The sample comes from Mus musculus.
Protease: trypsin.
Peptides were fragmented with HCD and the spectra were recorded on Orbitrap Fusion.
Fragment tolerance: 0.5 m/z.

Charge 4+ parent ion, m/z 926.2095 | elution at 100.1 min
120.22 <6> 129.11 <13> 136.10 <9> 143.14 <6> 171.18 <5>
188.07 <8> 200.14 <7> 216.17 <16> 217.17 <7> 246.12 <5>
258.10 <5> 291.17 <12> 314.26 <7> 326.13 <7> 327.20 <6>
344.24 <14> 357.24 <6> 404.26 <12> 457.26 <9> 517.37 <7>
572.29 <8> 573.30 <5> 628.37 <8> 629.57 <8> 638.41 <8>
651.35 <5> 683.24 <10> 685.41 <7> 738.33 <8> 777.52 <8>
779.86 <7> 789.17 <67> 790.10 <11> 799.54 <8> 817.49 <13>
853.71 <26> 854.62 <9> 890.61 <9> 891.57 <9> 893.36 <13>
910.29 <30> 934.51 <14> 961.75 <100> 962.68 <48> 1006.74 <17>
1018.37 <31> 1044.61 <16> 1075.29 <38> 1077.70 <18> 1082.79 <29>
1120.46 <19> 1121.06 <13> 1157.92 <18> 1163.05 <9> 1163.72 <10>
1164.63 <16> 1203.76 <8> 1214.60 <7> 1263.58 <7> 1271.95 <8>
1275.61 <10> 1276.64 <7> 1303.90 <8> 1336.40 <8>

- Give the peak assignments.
  120.22 is immonium F; 129.11 is y1-H2O; 188.07 is a2; 216.17 is b2; 291.17 is y3; 326.13 is b3-H2O; 344.24 is b3; 404.26 is y4; 457.26 is b4; 517.37 is y5; 572.29 is b5; 638.41 is b11++; 685.41 is b6; 777.52 is y7; 789.17 is y15++; 853.71 is y16++; 910.29 is y17++; 961.75 is y18++; 1006.74 is y27+++; 1018.37 is y19++; 1044.61 is y28+++; 1075.29 is y20++; 1077.70 is y10; 1082.79 is y29+++; 1120.46 is y30+++; 1163.05 is y31+++; 1164.63 is y11; 1271.95 is y23++; 1275.61 is b11; 1276.64 is b11 isotope; 1336.40 is y24++

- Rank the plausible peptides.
  NTQLDLMSKEDFMNICIEPDTVSKGDFIIIGSK
Confidence: confident

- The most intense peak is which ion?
  That's y18++ at m/z 961.75, in other words the last 18 residues (CIEPDTVSKGDFIIIGSK), charge 2+.

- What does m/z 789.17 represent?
  m/z 789.17: y15++, the last 15 residues (PDTVSKGDFIIIGSK), charge 2+.

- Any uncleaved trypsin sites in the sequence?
  The sequence shows 2: after K9 and K24.

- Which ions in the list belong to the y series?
  y3, y4, y5, y7, y10, y11, y15, y16, y17, y18, y19, y20, y23, y24, y27, y28, y29, y30 and y31.